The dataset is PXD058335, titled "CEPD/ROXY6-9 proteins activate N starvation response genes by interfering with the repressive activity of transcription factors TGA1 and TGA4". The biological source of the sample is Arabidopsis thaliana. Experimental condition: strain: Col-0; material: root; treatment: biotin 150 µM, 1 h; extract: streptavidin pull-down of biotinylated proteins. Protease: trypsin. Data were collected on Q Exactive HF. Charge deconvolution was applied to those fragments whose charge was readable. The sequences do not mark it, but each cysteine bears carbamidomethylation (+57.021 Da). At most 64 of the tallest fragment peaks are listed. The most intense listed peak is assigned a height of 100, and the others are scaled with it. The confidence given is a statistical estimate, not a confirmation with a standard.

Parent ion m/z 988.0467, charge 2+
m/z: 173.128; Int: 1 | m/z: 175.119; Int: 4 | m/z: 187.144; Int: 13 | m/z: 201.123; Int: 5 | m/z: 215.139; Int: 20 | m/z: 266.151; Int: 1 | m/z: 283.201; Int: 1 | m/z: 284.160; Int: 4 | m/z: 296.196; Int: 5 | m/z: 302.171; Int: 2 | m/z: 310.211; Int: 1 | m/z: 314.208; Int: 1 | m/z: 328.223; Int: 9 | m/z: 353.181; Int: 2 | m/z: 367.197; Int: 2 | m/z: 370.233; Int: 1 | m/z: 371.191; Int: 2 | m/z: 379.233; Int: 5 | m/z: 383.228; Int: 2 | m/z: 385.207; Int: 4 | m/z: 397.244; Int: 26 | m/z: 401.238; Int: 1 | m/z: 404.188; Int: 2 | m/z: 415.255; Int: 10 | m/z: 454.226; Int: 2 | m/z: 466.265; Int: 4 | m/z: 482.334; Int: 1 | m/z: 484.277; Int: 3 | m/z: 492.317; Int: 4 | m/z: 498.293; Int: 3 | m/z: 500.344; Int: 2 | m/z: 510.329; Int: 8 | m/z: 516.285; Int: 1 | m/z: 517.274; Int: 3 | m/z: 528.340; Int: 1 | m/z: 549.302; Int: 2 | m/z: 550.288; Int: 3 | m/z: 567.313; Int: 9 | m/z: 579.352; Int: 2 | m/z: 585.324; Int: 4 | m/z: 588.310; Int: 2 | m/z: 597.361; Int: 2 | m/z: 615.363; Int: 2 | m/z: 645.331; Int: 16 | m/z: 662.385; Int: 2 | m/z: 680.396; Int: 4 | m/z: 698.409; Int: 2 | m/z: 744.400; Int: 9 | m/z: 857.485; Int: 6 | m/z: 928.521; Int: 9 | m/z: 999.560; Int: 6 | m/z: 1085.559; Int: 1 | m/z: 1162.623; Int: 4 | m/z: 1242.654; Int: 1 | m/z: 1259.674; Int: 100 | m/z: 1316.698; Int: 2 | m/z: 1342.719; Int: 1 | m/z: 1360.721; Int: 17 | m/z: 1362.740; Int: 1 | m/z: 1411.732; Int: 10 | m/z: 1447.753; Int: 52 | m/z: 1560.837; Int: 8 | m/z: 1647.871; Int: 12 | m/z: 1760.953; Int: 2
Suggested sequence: TILSISTPYAALVGALNDR
Match probability: 99%
PTMs: none
Precursor mass error: +0.1 ppm
Explained intensity: 83%
Cleavages seen: 16 of 18
Order not shown by the fragments: T1-I2, N17-D18
Marked peaks: [(1259.674, "y12"), (1447.753, "y14"), (397.244, "b4-H2O"), (215.139, "b2"), (1360.721, "y13"), (645.331, "y6"), (187.144, "a2"), (1647.871, "y16"), (415.255, "b4"), (744.400, "y7"), (328.223, "b3"), (928.521, "y9"), (1560.837, "y15"), (510.329, "b5-H2O"), (857.485, "y8"), (999.560, "y10"), (296.196, "int(ILS-H2O)"), (201.123, "int(LS)"), (175.119, "y1"), (284.160, "int(IST-H2O)"), (1162.623, "y11"), (517.274, "y4"), (404.188, "y3"), (1760.953, "y17"), (588.310, "y5"), (597.361, "b6-H2O"), (302.171, "int(IST)"), (500.344, "a5"), (698.409, "b7-H2O"), (173.128, "int(LS-CO)"), (528.340, "b5"), (314.208, "int(ILS)"), (516.285, "int(PYAAL)"), (1342.719, "y13-H2O"), (1242.654, "y12-NH3"), (401.238, "int(LSIS)"), (310.211, "b3-H2O")]